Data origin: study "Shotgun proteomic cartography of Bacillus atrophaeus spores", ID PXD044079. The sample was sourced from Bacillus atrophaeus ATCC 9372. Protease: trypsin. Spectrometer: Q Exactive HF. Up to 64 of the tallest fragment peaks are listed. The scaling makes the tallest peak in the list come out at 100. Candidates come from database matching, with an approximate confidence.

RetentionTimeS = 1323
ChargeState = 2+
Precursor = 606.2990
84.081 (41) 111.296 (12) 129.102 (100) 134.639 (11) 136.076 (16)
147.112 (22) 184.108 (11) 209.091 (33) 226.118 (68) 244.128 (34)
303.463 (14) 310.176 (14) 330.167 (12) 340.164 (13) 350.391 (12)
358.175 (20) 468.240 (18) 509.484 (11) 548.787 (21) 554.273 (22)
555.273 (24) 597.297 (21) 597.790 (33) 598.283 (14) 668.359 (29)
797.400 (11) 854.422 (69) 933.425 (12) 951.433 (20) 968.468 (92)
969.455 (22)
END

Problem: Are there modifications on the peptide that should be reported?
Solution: Modifications to report: none.

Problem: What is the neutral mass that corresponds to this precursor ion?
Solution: A neutral mass of 1210.583 Da follows from (m/z − 1.00728) × 2.

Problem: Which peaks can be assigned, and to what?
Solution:
147.112  y1 +K
310.176  y2 +Y
468.240  y4 +GT
555.273  y5 +S
668.359  y6 +I
797.400  y7 +E
854.422  y8 +G
968.468  y9 +N
548.787  y10^2+ +K
244.128  b2 +DK
358.175  b3 +N
129.102  y1-H2O
951.433  y9-NH3
226.118  b2-H2O
340.164  b3-H2O
597.297  precursor-H2O^2+
597.790  precursor-NH3^2+
330.167  int EIS
84.081  immonium K-NH3
136.076  immonium Y

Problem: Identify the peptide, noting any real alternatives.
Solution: DKNGEISGTYK 99%

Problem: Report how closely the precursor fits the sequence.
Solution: By calculation the m/z is 606.2988, which means an error of +0.4 ppm.

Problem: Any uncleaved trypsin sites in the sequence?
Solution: Uncut after K2; total 1.